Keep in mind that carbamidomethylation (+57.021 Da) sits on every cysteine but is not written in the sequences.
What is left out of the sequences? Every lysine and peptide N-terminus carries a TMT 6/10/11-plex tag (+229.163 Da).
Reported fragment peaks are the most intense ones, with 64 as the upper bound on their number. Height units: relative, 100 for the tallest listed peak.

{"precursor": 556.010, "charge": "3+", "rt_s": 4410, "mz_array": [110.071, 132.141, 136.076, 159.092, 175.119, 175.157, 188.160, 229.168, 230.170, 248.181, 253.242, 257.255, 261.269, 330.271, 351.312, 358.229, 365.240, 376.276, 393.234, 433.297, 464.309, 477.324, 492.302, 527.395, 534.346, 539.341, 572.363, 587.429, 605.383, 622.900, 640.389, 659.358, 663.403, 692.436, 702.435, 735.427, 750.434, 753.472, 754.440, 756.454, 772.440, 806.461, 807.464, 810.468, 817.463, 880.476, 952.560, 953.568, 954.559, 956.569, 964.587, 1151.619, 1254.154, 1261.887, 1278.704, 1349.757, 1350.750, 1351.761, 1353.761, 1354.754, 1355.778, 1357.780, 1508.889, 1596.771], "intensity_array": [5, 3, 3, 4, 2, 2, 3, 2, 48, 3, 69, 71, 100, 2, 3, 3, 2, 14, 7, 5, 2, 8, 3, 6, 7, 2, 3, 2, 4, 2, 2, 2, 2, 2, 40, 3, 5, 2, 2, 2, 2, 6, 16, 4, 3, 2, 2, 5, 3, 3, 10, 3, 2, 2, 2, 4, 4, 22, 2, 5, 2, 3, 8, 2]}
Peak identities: 136.076 (imm. Y), 230.170 (cleaved tag), 365.240 (a1), 376.276 (y1), 393.234 (b1), 433.297 (y2), 464.309 (a2), 492.302 (b2), 534.346 (y3), 605.383 (y4), 702.435 (y5), 817.463 (y6), 964.587 (b4)
Sequence: YVKDPATGK
Probability: 99%
Runners-up: nothing close
Modifications: only the fixed ones; Calculated mass: 1665.0070 Da; Protein: Uncharacterized protein (MGAL_10B073979, A0A8B6CJ23); Organism: Mytilus galloprovincialis; Neutral mass: 1665.008 Da

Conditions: Organism(s): Mytilus galloprovincialis. Conditions of this sample: run type: fraction series; material: gills; mixed conditions: control, solvent control (acetone) and TDCPP 10 µg/L at 7 and 28 days; extract: high pH reversed-phase peptide fraction; fraction: fraction 6. The protease used was trypsin. Mass spectrometer used: LTQ Orbitrap Elite.